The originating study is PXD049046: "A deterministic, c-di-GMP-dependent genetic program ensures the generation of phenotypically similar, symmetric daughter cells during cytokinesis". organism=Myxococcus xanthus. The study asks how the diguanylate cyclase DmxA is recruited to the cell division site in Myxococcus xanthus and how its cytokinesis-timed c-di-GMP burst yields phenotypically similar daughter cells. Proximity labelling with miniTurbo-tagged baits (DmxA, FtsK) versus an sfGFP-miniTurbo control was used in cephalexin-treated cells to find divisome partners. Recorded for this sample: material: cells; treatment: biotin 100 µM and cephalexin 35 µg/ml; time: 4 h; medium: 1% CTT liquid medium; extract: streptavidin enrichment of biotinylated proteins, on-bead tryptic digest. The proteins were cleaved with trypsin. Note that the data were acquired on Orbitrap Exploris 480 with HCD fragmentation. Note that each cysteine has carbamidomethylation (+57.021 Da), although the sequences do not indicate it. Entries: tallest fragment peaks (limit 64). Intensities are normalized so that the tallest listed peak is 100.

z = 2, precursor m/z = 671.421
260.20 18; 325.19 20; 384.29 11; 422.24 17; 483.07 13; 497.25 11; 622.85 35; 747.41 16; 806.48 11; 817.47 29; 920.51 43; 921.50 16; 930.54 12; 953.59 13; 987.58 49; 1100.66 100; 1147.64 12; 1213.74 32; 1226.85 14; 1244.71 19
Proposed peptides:
- KILGLVESLLEK - 0.99
Modified residues: none
Intensity explained: 48%
Backbone bonds with an ion: 6 of 11
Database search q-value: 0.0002
Observed mass: 1340.827 Da
Residues whose order the peaks leave open: V6-L9, L10-K12
Annotation: y7+ 817.47; y8+ 930.54; y9+ 987.58; y10+ 1100.66; y11+ 1213.74; b9+ 953.59